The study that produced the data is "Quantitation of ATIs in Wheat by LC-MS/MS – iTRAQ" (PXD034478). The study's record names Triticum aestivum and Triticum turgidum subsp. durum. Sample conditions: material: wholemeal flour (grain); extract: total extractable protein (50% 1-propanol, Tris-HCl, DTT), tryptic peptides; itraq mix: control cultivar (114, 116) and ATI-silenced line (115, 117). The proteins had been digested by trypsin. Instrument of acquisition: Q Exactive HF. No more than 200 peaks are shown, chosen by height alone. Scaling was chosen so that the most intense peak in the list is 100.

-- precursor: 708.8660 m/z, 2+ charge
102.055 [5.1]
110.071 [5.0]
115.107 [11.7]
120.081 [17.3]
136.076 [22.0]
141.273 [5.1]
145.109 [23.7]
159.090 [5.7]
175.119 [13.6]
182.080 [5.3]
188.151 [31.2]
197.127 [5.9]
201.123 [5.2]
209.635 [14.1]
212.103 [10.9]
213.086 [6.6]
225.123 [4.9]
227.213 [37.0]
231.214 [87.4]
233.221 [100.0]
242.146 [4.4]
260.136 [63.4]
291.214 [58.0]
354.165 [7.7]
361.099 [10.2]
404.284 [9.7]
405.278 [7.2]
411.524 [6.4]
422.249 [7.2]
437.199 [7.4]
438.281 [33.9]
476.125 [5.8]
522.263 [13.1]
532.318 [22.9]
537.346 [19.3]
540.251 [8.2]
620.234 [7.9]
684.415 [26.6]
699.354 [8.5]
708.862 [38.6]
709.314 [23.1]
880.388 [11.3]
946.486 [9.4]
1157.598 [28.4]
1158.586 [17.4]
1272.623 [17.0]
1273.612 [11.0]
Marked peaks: 260.136 = b1, 291.214 = y1, 708.862 = precursor 2+, 438.281 = y2, 1157.598 = y8, 684.415 = y4, 145.109 = tag ion, 537.346 = y3, 120.081 = F immonium, 522.263 = y7-NH3 2+, 115.107 = tag reporter, 880.388 = b6, 361.099 = int(PNC(mmts)), 946.486 = y6, 620.234 = b4
Peptide: (itraq4)-DPNC(mmts)IFVFK(itraq4) (prob. 99%)
Formula: C60[13C]6H101N13[15N]2O15S2
Monoisotopic mass: 1415.7185 Da
Precursor mass error: -0.7 ppm
Explained intensity: 41%
Order not shown by the fragments: P2-N3